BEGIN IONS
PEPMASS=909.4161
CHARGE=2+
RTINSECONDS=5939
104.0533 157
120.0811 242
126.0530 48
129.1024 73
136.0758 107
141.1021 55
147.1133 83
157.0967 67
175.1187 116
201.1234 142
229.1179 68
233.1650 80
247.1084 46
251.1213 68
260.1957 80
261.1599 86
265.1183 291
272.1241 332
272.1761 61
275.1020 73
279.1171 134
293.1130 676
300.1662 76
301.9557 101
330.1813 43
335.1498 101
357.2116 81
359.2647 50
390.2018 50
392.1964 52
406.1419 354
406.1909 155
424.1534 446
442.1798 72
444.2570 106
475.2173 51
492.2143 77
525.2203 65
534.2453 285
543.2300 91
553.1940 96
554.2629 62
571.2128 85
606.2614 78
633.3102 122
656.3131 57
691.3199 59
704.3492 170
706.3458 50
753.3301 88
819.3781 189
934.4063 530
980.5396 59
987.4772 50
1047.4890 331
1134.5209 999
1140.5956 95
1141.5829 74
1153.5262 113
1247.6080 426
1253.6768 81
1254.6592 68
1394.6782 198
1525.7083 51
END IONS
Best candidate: EYMFLSIDDAVQAC(cam)R (secure)
Modifications: carbamidomethylation on C14
Calculated mass: 1816.8124 Da
Mass error: +2.9 ppm
Intensity explained: 71%
Bond coverage: 13 of 14
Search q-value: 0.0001
Order not shown by the fragments: E1-Y2
Annotated peaks:
175.1187 → y1 +R
335.1498 → y2 +C(cam)
406.1909 → y3 +A
534.2453 → y4 +Q
633.3102 → y5 +V
704.3492 → y6 +A
819.3781 → y7 +D
934.4063 → y8 +D
1047.4890 → y9 +I
1134.5209 → y10 +S
1247.6080 → y11 +L
1394.6782 → y12 +F
1525.7083 → y13 +M
293.1130 → b2 +EY
424.1534 → b3 +M
275.1020 → b2-H2O
406.1419 → b3-H2O
753.3301 → b6-H2O
265.1183 → a2
201.1234 → internal LS
229.1179 → internal ID
233.1650 → internal FL-CO
251.1213 → internal MF-CO
261.1599 → internal FL
279.1171 → internal MF
442.1798 → internal YMF
104.0533 → immonium M
120.0811 → immonium F
136.0758 → immonium Y

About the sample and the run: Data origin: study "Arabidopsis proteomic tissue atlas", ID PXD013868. Source species: Arabidopsis thaliana. Recorded for this sample: strain: Columbia-0; genotype: wild type. The digesting enzyme was trypsin. Spectra were acquired by HCD fragmentation; the instrument was Q Exactive HF.